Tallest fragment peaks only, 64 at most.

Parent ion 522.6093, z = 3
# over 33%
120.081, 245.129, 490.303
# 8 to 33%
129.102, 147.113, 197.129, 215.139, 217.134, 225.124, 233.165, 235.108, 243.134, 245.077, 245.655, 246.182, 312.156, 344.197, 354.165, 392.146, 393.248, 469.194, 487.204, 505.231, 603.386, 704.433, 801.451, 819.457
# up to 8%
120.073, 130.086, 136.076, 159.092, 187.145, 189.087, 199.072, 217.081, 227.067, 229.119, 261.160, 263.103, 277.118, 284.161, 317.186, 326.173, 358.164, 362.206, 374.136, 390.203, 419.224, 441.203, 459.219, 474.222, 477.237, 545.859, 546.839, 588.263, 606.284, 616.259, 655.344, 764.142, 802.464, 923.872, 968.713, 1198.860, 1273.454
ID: ELEDFIDTLPFVK
Reliability: 0.99
PTMs: none; Calculated monoisotopic mass: 1564.8025 Da; Precursor mass error: +2.3 ppm; Explained intensity: 83%; Bonds covered: 9 of 12; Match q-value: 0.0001; Observed mass: 1564.806 Da
Ion assignments:
immonium F	120.081
y1-H2O+	129.102
y1-NH3+	130.086
y1+	147.113
int. DT-CO	189.087
y3++	197.129
int. DT-H2O	199.072
a2+	215.139
int. DT	217.081
int. PF-CO	217.134
b2-H2O+	225.124
int. ED-H2O	227.067
int. ID	229.119
int. FI-CO	233.165
int. DF-CO	235.108
b2+	243.134
int. ED	245.077
int. PF	245.129
y4++	245.655
y2+	246.182
int. FI	261.160
int. DF	263.103
int. PFV	344.197
b3-H2O+	354.165
int. LED	358.164
int. EDF-H2O	374.136
int. EDF	392.146
y3+	393.248
b4-H2O+	469.194
int. FIDT	477.237
b4+	487.204
y4+	490.303
int. LEDF	505.231
y5+	603.386
b5-H2O+	616.259
y6+	704.433
y7-H2O+	801.451
y7+	819.457

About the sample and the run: Protease used: trypsin. Ion dissociation was performed by HCD.